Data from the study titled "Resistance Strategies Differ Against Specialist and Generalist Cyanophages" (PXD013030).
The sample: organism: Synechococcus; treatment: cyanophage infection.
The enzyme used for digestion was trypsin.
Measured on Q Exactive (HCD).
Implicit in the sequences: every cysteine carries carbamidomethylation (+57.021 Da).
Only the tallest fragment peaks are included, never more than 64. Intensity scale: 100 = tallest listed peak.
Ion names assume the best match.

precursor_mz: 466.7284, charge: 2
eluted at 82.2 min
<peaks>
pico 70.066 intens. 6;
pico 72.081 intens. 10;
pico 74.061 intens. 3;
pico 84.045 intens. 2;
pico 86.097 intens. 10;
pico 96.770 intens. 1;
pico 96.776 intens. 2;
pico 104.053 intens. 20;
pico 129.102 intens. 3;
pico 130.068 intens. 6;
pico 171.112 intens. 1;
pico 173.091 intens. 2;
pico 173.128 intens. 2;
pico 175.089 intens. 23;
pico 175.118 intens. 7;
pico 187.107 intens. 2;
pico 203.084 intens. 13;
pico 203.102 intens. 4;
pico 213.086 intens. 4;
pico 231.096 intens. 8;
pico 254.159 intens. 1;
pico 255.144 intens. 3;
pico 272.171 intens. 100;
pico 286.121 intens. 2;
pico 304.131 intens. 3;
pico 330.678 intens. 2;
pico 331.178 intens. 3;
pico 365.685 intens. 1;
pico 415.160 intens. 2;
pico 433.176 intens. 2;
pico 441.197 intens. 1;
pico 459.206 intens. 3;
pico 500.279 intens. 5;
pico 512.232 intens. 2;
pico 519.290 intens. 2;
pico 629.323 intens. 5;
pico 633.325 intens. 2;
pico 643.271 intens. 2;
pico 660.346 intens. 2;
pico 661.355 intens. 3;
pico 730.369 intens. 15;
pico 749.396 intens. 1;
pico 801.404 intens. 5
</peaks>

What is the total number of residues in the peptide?
Residue count: 8.

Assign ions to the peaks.
70.066: imm(P), 74.061: imm(T), 84.045: imm(E-18), 86.097: imm(L/I), 104.053: imm(M), 173.091: int. AT, 175.089: a(2), 175.118: y(1), 203.084: b(2), 203.102: int. TE-28, 213.086: int. DP, 231.096: int. TE, 254.159: y(2)-18, 255.144: y(2)-17, 272.171: y(2), 286.121: b(3)-18, 304.131: b(3), 365.685: y(6)(2+), 415.160: b(4)-18, 433.176: b(4), 459.206: int. TEID, 500.279: y(4), 629.323: y(5), 643.271: b(6)-18, 730.369: y(6), 801.404: y(7)

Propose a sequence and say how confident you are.
MATEIDPR 99%

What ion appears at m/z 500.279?
Ion y(4) is the peak at m/z 500.279: the last 4 residues (IDPR), charge 1+.

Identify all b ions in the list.
b2, b3 and b4.

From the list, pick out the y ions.
y1, y2, y4, y5, y6 and y7.

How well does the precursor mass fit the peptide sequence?
The theoretical m/z is 466.7289, which gives an error of -1.1 ppm.